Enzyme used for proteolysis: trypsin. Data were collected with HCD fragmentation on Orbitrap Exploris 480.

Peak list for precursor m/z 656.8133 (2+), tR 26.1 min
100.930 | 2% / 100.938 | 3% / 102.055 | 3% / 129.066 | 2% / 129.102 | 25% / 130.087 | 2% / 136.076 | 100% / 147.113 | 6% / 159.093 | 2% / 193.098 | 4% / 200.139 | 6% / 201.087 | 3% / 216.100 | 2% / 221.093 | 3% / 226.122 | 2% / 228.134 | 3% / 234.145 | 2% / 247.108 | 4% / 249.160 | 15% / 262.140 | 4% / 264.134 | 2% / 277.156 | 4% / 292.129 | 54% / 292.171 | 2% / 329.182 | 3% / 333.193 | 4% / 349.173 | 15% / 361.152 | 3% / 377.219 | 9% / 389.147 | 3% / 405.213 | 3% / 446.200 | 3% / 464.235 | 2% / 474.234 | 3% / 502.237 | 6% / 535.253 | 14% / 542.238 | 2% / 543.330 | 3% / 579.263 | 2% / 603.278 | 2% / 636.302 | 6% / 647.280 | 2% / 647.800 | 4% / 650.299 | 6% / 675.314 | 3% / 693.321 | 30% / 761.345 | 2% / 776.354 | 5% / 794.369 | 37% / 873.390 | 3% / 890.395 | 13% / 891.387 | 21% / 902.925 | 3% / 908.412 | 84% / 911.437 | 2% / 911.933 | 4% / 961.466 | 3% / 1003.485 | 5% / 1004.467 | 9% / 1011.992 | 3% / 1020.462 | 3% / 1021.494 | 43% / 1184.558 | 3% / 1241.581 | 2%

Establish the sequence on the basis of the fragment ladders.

The precursor is at m/z 656.8133, its charge is 2+, and its neutral mass is 1311.612 Da.

y series (read from the C-terminus; start 19.018, water plus a proton):
y1 147.113: +128.095 = K
y2 262.140: +115.027 = D
y3 349.173: +87.033 = S
y4 535.253: +186.080 = W
y5 636.302: +101.049 = T
y6 693.321: +57.019 = G
y7 794.369: +101.048 = T
y8 908.412: +114.043 = N
y9 1021.494: +113.082 = L/I
y10 1184.558: +163.064 = Y
y11 1241.581: +57.023 = G
What remains between the final y ion and the whole peptide (MH+)? 71.04 = A

We read the b series from the N-terminus, starting from a proton (1.007):
b 129.066: +128.059 = a mass that would fit Q, or A + G
b 292.129: +163.063 = Y
b 405.213: +113.084 = L/I

Calculated mass 1311.610 Da; matched peptide AGYLNTGTWSDK. Telling L from I takes more than these masses.

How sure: very high, 99%
Annotated peaks: [(129.07, "b2"), (129.10, "y1-H2O"), (130.09, "y1-NH3"), (136.08, "immonium Y"), (147.11, "y1"), (159.09, "immonium W"), (193.10, "int GY-CO"), (200.14, "int LN-CO"), (216.10, "int NT"), (221.09, "int GY"), (228.13, "int LN"), (249.16, "int YL-CO"), (262.14, "y2"), (264.13, "a3"), (277.16, "int YL"), (292.13, "b3"), (329.18, "int LNT"), (349.17, "y3"), (377.22, "a4"), (389.15, "int WSD"), (405.21, "b4"), (446.20, "y8-NH3++"), (535.25, "y4"), (603.28, "b6-NH3"), (636.30, "y5"), (675.31, "y6-H2O"), (693.32, "y6"), (761.35, "b8-NH3"), (776.35, "y7-H2O"), (794.37, "y7"), (890.40, "y8-H2O"), (891.39, "y8-NH3"), (908.41, "y8"), (1003.49, "y9-H2O"), (1004.47, "y9-NH3"), (1021.49, "y9"), (1184.56, "y10"), (1241.58, "y11")]